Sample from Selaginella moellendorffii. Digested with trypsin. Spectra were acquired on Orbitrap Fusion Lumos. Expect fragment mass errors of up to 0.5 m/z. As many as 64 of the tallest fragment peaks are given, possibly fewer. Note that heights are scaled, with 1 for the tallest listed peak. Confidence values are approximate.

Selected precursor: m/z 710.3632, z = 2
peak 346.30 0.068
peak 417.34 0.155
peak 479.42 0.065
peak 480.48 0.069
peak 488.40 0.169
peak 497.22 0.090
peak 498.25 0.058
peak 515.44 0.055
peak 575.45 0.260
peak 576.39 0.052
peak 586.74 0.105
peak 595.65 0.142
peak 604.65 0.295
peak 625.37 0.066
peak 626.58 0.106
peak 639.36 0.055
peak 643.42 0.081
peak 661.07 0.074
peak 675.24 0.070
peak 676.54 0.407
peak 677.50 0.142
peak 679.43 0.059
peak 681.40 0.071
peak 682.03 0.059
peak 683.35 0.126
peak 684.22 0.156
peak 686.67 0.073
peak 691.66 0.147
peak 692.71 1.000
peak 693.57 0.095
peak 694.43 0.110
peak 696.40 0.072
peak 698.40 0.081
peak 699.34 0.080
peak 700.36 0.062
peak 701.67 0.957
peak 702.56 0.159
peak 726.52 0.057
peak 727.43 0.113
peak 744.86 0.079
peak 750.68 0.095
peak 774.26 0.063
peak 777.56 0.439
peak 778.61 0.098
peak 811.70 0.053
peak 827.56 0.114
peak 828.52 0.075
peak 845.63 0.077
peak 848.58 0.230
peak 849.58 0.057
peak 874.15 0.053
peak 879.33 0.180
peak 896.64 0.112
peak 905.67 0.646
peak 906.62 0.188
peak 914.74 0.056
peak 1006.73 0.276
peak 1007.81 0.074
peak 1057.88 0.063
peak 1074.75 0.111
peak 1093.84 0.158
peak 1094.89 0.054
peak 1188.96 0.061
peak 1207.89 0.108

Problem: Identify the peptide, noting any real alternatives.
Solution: VLNSTGATTSAANGR
Assignment confidence: 99%

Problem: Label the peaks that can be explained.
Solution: 346.30: y3, 417.34: y4, 488.40: y5, 575.45: y6, 676.54: y7, 777.56: y8, 848.58: y9, 905.67: y10, 1006.73: y11, 1093.84: y12, 604.65: y13 2+, 661.07: y14 2+, 515.44: b5, 643.42: b7, 845.63: b9, 1074.75: b12, 595.65: y13-H2O 2+, 626.58: b7-NH3, 726.52: b8-H2O, 827.56: b9-H2O, 914.74: b10-H2O, 701.67: precursor-H2O 2+, 576.39: y6 13C, 677.50: y7 13C, 778.61: y8 13C, 849.58: y9 13C, 906.62: y10 13C, 1007.81: y11 13C, 1094.89: y12 13C

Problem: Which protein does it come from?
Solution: FAD-binding domain-containing protein (SELMODRAFT_447003, D8SVZ3), residues 227 to 241 (other genes whose proteins hold it: 1).